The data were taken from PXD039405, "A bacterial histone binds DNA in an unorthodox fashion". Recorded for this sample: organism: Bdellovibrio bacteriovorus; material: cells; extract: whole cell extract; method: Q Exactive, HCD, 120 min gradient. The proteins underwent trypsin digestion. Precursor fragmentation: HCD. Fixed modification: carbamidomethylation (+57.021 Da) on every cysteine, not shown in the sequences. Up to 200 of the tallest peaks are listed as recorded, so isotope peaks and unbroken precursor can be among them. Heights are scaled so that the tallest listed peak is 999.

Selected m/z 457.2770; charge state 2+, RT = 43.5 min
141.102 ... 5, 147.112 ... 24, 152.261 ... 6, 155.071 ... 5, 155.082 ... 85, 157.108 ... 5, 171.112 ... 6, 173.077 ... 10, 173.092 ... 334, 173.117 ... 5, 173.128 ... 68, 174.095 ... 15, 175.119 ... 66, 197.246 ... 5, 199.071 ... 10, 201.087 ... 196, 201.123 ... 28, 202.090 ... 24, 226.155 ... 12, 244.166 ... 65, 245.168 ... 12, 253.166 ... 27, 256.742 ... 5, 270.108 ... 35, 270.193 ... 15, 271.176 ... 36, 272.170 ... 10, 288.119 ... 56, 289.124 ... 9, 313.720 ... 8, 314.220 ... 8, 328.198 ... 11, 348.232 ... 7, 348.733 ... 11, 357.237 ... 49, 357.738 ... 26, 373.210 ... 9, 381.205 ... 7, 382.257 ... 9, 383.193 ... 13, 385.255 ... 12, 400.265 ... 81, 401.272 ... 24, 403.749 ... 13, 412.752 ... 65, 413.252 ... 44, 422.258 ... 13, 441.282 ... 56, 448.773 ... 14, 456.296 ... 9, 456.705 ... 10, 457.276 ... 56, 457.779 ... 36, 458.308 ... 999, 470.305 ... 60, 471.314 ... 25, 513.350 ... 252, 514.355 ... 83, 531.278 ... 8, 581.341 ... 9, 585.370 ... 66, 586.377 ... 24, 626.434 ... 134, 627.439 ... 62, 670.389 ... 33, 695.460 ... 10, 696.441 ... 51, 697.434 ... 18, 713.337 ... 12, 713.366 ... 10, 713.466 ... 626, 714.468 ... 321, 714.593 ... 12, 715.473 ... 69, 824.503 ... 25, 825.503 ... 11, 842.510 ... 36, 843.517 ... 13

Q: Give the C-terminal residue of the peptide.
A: Lysine [K].

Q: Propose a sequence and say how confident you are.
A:
#1 AESLLRPK (99%)

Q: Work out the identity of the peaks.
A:
y1: 147.112
a2: 173.092
internal SL-CO: 173.128
a2 isotope: 174.095
b2: 201.087
internal SL: 201.123
b2 isotope: 202.090
y2-H2O: 226.155
y2: 244.166
y2 isotope: 245.168
b3-H2O: 270.108
internal LR: 270.193
b3: 288.119
b3 isotope: 289.124
y5++: 313.720
y6-H2O++: 348.232
y6++: 357.237
y6++ isotope: 357.738
y3-H2O: 382.257
b4-H2O: 383.193
y3: 400.265
y3 isotope: 401.272
y7-H2O++: 412.752
y7-H2O++ isotope: 413.252
prec++: 457.276
prec++ isotope: 457.779
internal SLLR: 470.305
y4: 513.350
y4 isotope: 514.355
y5: 626.434
y5 isotope: 627.439
b6: 670.389
y6-H2O: 695.460
y6-NH3: 696.441
y6: 713.466
y6 isotope: 714.468
y6 2nd isotope: 715.473
y7-H2O: 824.503
y7-H2O isotope: 825.503
y7: 842.510
y7 isotope: 843.517

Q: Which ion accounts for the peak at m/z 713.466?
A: m/z 713.466 = y6; the last 6 residues (SLLRPK), charge 1+.